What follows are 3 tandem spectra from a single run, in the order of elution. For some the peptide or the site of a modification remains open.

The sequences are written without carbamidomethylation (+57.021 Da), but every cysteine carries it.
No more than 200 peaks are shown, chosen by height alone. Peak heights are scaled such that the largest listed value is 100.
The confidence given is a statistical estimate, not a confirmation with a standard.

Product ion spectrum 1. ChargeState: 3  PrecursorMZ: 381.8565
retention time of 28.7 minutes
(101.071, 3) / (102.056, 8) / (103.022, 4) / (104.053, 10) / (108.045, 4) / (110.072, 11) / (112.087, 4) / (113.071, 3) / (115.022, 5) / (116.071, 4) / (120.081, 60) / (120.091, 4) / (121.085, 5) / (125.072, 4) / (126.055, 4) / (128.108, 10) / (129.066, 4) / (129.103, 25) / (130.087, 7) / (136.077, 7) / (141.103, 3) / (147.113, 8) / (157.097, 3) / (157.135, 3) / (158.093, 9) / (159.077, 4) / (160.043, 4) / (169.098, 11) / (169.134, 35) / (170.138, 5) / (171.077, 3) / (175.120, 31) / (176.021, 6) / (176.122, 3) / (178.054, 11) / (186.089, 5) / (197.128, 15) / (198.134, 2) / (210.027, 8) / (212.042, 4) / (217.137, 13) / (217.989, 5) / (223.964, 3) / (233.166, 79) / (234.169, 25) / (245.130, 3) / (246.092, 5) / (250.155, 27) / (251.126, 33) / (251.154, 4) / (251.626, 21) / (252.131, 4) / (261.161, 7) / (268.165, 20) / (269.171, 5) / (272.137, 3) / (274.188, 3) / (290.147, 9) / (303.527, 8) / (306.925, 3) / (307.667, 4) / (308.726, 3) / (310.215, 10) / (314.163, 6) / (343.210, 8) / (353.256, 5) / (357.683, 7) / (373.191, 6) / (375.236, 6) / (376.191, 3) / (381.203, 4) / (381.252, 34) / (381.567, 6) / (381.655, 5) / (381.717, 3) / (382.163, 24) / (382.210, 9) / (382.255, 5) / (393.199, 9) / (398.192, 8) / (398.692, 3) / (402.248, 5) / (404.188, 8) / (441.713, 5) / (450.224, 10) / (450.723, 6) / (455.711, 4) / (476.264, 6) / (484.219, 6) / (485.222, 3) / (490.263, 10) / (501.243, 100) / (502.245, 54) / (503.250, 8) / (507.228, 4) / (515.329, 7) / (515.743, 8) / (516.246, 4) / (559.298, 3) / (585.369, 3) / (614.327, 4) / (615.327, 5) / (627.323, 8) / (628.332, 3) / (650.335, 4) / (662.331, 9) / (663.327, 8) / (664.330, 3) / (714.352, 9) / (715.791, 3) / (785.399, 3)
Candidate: LMNASHDSLR - confident
Peak annotations: immonium M 104.053, immonium H 110.072, immonium R-NH3 112.087, y1-NH3 158.093, y1 175.120, y1 isotope 176.122, a2 217.137, b2 245.130, y5^2 314.163, y6^2 357.683, y3 375.236, y7^2 393.199, y8-NH3^2 441.713, y8^2 450.224, y8^2 isotope 450.723, y4 490.263, y9-NH3^2 507.228, y9^2 515.743, y9^2 isotope 516.246, y5 627.323, y6 714.352, y7 785.399

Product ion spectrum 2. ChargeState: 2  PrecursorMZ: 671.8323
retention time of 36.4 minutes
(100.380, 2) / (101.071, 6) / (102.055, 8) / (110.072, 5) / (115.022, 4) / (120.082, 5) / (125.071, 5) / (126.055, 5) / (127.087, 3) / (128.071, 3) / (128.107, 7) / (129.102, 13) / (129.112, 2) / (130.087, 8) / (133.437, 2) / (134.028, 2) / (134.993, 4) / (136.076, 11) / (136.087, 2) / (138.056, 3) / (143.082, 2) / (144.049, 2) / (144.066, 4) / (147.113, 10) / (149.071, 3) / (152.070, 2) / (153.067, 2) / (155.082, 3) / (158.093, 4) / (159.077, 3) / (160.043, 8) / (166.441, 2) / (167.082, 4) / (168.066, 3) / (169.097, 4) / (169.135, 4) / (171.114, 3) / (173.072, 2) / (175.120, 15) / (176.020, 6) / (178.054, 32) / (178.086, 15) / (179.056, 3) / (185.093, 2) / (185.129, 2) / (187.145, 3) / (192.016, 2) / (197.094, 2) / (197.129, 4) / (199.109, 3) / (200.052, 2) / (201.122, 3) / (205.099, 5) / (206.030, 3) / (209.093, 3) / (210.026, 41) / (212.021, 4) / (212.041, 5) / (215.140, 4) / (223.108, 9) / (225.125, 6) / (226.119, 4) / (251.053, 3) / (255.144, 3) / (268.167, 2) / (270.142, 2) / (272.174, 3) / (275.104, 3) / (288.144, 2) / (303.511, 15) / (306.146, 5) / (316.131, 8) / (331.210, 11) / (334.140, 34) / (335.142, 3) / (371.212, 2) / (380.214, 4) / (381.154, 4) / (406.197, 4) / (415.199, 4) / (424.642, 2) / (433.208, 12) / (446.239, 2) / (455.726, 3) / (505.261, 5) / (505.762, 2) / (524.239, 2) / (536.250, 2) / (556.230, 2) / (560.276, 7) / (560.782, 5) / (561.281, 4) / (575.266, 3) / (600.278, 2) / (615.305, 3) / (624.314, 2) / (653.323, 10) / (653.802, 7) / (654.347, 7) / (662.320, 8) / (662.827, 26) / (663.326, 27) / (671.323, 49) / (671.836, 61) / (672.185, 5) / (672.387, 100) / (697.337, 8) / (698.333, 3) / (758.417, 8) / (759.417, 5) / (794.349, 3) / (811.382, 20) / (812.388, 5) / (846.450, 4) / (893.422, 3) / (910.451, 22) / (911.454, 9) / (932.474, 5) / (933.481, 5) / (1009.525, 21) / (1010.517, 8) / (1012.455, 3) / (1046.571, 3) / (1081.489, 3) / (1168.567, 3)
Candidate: (+42.01)-YQVVNHNDVGR - likely
Peak annotations: immonium Q 101.071, immonium H 110.072, immonium R 129.112, immonium Y 136.076, y1-NH3 158.093, y1 175.120, a1 178.086, a2 306.146, b2-H2O 316.131, y3 331.210, b2 334.140, b2 isotope 335.142, y7^2 406.197, b3-H2O 415.199, b3 433.208, y4 446.239, y8^2 455.726, y9^2 505.261, y9^2 isotope 505.762, y5 560.276, y5 isotope 561.281, prec-H2O^2 662.827, prec-NH3^2 663.326, y6 697.337, y7-NH3 794.349, y7 811.382, y7 isotope 812.388, y8-NH3 893.422, y8 910.451, y8 isotope 911.454, y9 1009.525, b8 1012.455

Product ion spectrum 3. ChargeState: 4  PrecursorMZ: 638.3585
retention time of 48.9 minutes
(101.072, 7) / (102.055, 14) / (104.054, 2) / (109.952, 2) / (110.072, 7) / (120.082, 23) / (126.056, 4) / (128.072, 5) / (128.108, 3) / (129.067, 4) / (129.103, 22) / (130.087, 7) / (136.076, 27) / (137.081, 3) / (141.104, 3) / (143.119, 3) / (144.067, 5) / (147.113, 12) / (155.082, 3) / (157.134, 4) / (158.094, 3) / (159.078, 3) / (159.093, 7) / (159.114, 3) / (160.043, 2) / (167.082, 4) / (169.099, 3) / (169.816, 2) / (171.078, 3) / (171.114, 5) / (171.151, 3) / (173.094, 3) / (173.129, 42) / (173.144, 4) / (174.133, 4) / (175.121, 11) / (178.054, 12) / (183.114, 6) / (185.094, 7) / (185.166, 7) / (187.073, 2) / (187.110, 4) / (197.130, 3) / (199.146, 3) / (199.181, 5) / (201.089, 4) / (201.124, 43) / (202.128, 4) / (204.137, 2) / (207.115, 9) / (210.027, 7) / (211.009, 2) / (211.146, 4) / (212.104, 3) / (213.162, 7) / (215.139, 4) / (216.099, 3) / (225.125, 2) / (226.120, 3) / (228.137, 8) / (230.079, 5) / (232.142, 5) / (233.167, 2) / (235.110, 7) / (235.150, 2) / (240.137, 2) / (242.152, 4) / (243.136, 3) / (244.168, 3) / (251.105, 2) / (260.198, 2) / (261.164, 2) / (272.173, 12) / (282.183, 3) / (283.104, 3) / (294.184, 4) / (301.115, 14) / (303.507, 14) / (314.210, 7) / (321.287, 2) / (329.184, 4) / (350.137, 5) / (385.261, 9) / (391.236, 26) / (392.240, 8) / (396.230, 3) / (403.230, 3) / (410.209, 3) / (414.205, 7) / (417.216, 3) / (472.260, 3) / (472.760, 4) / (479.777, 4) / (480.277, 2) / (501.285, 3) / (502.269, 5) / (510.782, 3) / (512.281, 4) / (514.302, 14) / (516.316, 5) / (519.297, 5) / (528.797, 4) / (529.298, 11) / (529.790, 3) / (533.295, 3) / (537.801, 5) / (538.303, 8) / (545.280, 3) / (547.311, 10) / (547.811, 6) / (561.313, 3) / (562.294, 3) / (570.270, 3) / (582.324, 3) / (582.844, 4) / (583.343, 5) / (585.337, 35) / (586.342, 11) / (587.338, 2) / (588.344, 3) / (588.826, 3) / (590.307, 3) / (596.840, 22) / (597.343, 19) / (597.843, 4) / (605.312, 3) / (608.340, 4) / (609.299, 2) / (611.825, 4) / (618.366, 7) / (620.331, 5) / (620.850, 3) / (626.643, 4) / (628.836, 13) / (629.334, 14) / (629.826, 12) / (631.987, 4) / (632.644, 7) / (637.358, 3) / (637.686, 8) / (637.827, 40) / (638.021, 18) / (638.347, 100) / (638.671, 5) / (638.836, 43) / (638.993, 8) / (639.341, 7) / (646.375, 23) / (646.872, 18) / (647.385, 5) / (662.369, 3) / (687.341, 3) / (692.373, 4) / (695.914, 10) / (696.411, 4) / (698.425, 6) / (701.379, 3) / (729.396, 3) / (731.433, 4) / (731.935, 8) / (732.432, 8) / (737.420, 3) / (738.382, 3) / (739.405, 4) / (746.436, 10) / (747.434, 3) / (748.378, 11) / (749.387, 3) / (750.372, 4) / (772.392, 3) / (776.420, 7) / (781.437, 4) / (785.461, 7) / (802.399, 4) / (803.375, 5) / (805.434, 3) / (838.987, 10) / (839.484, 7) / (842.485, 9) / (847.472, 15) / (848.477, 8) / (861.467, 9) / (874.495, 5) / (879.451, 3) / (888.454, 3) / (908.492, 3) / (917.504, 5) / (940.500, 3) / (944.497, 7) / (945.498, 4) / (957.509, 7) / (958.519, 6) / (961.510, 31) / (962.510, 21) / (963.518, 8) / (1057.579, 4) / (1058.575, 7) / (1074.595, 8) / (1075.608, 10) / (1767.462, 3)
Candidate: KVIQEHSTLGVVVTTDGSIAEIPR selected as M+1 - confident
Peak annotations: immonium Q 101.072, immonium E 102.055, immonium H 110.072, y1-NH3 158.094, y1 175.121, b2-NH3 211.146, y2 272.173, internal GSIA 329.184, y3 385.261, y4 514.302, y10^2 529.790, b10-H2O^2 538.303, b10^2 547.311, b10^2 isotope 547.811, y5 585.337, y5 isotope 586.342, b11^2 596.840, b11^2 isotope 597.343, b11^2 2nd isotope 597.843, b12^2 646.375, b12^2 isotope 646.872, b13^2 695.914, b13^2 isotope 696.411, y6 698.425, b14-H2O^2 737.420, b14^2 746.436, y7 785.461, b7-NH3 805.434, y8 842.485, b18-H2O^2 917.504, y9 957.509, y9 isotope 958.519, y10 1058.575, b10-H2O 1075.608

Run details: The biological material was derived from Cohnella sp. Conditions of this sample: strain: 56 VKM B-36720; genome: JAZDQE000000000; material: culture supernatant (secretome); extract: in-gel tryptic digest. Enzymatic digestion was performed using trypsin. Which instrument and fragmentation? Q Exactive HF and HCD.